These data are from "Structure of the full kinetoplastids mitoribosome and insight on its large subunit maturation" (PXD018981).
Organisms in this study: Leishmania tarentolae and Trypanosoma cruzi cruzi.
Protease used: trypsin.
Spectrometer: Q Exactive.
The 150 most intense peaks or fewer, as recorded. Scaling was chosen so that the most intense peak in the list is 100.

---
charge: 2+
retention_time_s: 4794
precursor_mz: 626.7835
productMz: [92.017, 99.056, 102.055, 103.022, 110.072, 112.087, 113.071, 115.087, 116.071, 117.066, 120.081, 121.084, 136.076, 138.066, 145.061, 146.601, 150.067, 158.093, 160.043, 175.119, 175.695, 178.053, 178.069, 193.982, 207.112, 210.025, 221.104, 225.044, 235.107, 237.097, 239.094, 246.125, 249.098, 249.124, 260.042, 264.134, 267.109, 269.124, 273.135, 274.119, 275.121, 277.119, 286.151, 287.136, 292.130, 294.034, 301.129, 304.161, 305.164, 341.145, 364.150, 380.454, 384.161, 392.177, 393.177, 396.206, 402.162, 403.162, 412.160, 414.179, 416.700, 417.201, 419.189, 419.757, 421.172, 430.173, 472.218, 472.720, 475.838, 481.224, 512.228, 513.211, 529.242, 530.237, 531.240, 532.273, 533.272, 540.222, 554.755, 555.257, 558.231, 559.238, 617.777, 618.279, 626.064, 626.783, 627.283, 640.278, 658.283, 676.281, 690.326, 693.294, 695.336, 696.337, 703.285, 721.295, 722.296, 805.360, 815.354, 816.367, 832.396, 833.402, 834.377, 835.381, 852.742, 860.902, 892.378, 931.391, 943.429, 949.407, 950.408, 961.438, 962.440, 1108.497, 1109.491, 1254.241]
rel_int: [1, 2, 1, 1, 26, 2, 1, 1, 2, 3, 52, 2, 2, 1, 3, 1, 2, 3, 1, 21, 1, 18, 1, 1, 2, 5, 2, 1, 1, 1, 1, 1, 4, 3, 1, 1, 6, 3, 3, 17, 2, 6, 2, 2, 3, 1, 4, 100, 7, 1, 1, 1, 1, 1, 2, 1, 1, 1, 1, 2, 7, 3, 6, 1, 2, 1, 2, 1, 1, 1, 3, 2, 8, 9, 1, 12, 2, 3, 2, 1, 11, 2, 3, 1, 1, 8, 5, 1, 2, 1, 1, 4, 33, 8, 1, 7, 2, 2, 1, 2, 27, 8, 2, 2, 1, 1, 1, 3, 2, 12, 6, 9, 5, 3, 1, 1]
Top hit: GSFEHYLDER
Estimated confidence: 99%
PTMs: none | Formula: C55H77N15O19 | Theoretical neutral mass: 1251.5520 Da | Matched intensity: 87% | Bonds covered: 8 of 9 | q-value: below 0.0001 | Organism: Leishmania tarentolae | Residues the ladder does not order: G1-S2
Identified fragments: y1 = 175.12, y2 = 304.16, y3 = 419.19, y4 = 532.27, y5 = 695.34, y6 = 832.40, y6^2+ = 416.70, y7 = 961.44, y7^2+ = 481.22, y8 = 1108.50, y8^2+ = 554.76, b2 = 145.06, b3 = 292.13, b4 = 421.17, b5 = 558.23, b6 = 721.30, b7 = 834.38, b8 = 949.41, y1-NH3 = 158.09, y2-H2O = 286.15, y2-NH3 = 287.14, y3-NH3 = 402.16, y7-H2O = 943.43, y7-H2O^2+ = 472.22, b3-H2O = 274.12, b4-H2O = 403.16, b5-H2O = 540.22, b6-H2O = 703.29, b7-H2O = 816.37, b8-H2O = 931.39, a2 = 117.07, a3 = 264.13, a4 = 393.18, a5 = 530.24, precursor-H2O^2+ = 617.78, precursor^2+ = 626.78, int. SF-CO = 207.11, int. SF = 235.11, int. EH-H2O = 249.10, int. FE-CO = 249.12, int. EH = 267.11, int. HY-CO = 273.14, int. FE = 277.12, int. HY = 301.13, int. SFE = 364.15, int. EHY-H2O = 412.16, int. FEH = 414.18, int. EHY = 430.17, int. HYLD = 529.24, imm(E) = 102.06, imm(H) = 110.07, imm(R-NH3) = 112.09, imm(F) = 120.08, imm(Y) = 136.08, imm(F) isotope = 121.08, b3-H2O isotope = 275.12, y2 isotope = 305.16, y6^2+ isotope = 417.20, y7-H2O^2+ isotope = 472.72, a5 isotope = 531.24, y4 isotope = 533.27, y8^2+ isotope = 555.26, b5 isotope = 559.24, precursor-H2O^2+ isotope = 618.28, precursor^2+ isotope = 627.28, y5 isotope = 696.34, b6 isotope = 722.30, y6 isotope = 833.40, b7 isotope = 835.38, b8 isotope = 950.41, y7 isotope = 962.44